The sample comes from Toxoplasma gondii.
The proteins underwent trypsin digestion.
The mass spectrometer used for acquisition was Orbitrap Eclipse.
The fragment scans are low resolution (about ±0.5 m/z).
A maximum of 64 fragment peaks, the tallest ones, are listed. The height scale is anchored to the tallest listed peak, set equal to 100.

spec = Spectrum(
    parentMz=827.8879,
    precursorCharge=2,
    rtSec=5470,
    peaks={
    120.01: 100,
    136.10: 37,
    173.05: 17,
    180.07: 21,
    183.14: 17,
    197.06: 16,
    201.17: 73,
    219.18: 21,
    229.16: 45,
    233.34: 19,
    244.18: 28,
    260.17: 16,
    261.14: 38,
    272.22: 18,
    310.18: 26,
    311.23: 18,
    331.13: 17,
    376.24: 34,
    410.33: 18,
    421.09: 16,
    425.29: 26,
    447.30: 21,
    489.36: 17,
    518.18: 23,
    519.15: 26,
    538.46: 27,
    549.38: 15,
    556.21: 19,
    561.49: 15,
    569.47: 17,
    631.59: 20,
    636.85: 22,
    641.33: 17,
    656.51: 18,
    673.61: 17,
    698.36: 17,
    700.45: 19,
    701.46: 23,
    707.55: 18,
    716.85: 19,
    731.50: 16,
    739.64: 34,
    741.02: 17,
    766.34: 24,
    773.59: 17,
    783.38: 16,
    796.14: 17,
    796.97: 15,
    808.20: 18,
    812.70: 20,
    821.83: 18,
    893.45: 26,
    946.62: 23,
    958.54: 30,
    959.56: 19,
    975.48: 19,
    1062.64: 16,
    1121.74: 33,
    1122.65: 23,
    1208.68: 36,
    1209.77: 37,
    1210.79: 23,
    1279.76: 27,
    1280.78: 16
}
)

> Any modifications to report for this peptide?
None to report.

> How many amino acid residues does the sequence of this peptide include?
It contains 13 residues.

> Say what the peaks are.
120.01,Imm-F
201.17,a(2)
229.16,b(2)
136.10,Imm-Y
1208.68,y(9)
376.24,b(3)
1121.74,y(8)
958.54,y(7)
538.46,y(4)
1279.76,y(10)
310.18,y(2)
425.29,y(3)
701.46,y(5)
1122.65,y(8) M+1
447.30,b(4)
959.56,y(7) M+1
1280.78,y(10) M+1
561.49,y(8)++

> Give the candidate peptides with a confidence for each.
DIFASYEQYIDYK
Posterior probability: 0.99

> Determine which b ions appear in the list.
b2, b3 and b4.